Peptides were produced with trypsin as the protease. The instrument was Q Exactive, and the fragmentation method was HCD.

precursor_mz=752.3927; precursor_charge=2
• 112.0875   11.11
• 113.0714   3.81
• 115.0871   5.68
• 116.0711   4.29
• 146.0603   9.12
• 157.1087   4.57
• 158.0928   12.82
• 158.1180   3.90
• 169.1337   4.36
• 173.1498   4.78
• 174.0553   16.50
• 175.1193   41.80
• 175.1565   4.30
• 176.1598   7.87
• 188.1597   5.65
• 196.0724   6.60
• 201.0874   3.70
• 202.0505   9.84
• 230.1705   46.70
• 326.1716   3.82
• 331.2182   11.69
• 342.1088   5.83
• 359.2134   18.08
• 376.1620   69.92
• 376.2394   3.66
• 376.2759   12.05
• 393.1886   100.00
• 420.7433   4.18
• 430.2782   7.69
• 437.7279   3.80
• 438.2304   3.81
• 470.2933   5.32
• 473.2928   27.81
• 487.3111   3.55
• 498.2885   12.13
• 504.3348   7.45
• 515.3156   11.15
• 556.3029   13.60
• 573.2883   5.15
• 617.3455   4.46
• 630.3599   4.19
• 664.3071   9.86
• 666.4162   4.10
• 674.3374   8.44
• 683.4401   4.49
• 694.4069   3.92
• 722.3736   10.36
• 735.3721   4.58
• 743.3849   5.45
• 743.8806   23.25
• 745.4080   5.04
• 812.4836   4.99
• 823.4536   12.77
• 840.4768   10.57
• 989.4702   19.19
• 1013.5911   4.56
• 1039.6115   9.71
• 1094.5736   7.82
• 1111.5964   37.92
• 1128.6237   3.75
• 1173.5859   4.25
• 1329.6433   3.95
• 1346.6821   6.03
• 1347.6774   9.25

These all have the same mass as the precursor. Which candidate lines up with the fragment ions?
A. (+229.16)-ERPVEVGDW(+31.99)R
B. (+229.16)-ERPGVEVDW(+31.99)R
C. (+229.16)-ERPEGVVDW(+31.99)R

Choice A, (+229.16)-ERPVEVGDW(+31.99)R. Per candidate, the matched b and y ions number 11 for A, 9 for B and 9 for C.

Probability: 90%
Labelled peaks: y2 393.1886 | y2-NH3 376.1620 | cleaved tag 230.1705 | y1 175.1193 | b8 1111.5964 | prec-NH3 2+ 743.8806 | y8 989.4702 | b1 359.2134 | b8 2+ 556.3029 | y1-NH3 158.0928 | b5-NH3 823.4536 | b2-NH3 498.2885 | a1 331.2182 | b2 515.3156 | R-NH3 immonium 112.0875 | b5 840.4768 | y5 664.3071 | b8-NH3 1094.5736 | prec-H2O 2+ 743.3849 | y9 2+ 573.2883 | a5 812.4836 | y1-H2O 157.1087 | b5 2+ 420.7433 | b4-NH3 694.4069 | internal PVE 326.1716